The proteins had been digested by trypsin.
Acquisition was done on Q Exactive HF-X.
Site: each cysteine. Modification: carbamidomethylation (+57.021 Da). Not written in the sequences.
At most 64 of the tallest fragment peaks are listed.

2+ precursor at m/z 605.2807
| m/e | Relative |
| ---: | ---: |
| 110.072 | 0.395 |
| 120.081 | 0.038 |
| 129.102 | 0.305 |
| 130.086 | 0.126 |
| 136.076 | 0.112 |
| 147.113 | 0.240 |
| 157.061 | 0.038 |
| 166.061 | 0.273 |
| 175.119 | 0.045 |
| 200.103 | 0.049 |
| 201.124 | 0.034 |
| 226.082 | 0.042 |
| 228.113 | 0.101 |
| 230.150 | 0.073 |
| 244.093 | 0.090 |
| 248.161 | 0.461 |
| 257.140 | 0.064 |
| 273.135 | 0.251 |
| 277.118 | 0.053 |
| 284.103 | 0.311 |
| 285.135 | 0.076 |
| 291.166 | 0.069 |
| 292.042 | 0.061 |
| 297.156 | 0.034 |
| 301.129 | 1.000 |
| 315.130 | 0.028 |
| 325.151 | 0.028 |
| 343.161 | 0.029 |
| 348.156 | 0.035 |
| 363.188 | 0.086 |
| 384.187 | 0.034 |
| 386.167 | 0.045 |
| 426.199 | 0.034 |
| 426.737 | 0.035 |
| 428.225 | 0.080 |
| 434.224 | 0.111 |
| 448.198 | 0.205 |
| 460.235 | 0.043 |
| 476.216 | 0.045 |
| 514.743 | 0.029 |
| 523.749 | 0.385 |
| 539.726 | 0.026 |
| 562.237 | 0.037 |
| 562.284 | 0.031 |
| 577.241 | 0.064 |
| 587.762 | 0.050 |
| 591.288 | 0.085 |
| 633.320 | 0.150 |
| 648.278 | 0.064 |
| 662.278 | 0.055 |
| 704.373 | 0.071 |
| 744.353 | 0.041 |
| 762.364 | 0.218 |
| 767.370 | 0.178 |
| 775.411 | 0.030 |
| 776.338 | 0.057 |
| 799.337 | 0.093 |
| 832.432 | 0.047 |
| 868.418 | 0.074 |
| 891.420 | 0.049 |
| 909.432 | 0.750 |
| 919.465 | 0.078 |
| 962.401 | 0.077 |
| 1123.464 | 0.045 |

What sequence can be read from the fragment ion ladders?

The neutral mass calculated from the precursor m/z 605.2807 and charge 2+ is 1208.547 Da.

In the y series, reading runs from the C-terminus and begins at water plus a proton (19.018):
y1 147.113: +128.095 = K
y2 248.161: +101.048 = T
y3 363.188: +115.027 = D
y4 434.224: +71.036 = A
y5 562.284: +128.060 = Q
y6 633.320: +71.036 = A
y7 762.364: +129.044 = E
y8 909.432: +147.068 = F
Whole peptide (MH+) minus the last y ion: 300.12 = a gap that fits H + Y, or N + W (order open)

Here is the b series, read from the N-terminus and starting from a proton (1.007):
b2 301.129: +300.122 = a gap that fits H + Y, or N + W (order open)
b3 448.198: +147.069 = F
b4 577.241: +129.043 = E
b5 648.278: +71.037 = A
b6 776.338: +128.060 = Q
b(n) 962.401: +186.063 = a gap that fits W, or A + D, or E + G (order open)
What remains between the final b ion and the whole peptide (MH+, less water)? 229.14 = a gap that fits K + T (order open)

The steps fix (300.122 Da)FEAQADTK, where a mass stands for residues that they leave open.

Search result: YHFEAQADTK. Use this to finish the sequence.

300.122 Da is YH, whose residues add up to 300.122.
Its calculated mass is 1208.546 Da, and the precursor gives 1208.547.

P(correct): 99%
Ions assigned: 301.129 b2, 909.432 y8, 248.161 y2, 110.072 imm(H), 523.749 y9 2+, 129.102 y1-H2O, 273.135 a2, 147.113 y1, 762.364 y7, 448.198 b3, 633.320 y6, 130.086 y1-NH3, 136.076 imm(Y), 434.224 y4, 363.188 y3, 962.401 b8, 285.135 int. HF, 230.150 y2-H2O, 648.278 b5, 257.140 int. HF-CO, 577.241 b4, 776.338 b6, 277.118 int. FE, 200.103 int. AQ, 891.420 y8-H2O, 386.167 int. AQAD, 476.216 int. FEAQ, 744.353 y7-H2O, 120.081 imm(F), 348.156 int. FEA, 562.284 y5, 514.743 y9-H2O 2+, 315.130 int. QAD